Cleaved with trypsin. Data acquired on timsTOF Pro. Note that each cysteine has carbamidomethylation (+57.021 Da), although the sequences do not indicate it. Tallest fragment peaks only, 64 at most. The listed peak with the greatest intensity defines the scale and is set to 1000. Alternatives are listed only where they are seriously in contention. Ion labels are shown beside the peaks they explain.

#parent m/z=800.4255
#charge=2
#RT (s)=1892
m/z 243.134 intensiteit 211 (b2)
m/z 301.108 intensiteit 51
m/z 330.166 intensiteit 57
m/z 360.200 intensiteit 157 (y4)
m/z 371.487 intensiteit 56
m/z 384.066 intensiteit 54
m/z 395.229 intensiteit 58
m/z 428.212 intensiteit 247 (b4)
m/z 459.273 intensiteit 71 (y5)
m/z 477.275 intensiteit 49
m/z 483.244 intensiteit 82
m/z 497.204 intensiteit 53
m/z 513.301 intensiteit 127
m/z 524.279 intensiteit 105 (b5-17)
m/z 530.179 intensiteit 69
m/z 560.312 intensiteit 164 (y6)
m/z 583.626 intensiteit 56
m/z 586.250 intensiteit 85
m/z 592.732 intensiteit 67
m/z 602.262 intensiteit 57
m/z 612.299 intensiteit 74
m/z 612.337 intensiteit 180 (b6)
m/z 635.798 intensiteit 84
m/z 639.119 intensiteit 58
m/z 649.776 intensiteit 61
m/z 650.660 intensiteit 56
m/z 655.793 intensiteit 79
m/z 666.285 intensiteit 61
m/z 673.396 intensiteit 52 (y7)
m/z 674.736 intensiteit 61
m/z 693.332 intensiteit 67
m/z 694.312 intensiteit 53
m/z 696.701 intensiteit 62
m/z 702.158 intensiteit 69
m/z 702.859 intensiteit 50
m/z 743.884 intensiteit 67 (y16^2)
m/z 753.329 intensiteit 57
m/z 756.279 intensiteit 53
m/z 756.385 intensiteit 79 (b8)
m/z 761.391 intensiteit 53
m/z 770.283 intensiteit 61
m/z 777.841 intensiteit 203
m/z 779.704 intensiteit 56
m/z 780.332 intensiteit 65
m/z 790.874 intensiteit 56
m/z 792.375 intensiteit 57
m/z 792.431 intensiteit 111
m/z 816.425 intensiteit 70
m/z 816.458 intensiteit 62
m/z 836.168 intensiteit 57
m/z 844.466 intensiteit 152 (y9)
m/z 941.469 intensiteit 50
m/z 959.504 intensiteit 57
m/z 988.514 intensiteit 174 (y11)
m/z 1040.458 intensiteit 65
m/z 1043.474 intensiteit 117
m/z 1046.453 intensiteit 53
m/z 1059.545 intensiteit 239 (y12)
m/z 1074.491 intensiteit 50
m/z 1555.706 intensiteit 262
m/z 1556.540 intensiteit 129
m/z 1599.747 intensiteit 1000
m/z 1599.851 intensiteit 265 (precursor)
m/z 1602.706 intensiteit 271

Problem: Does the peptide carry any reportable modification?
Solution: Modifications to report: none.

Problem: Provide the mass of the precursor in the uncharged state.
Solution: The m/z less the proton mass (1.00728), all multiplied by 2, is 1598.836 Da.

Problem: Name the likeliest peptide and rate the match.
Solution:
1. LEANIAGSGNITVAGGR, high

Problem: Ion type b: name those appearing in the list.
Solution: b2, b4, b6 and b8.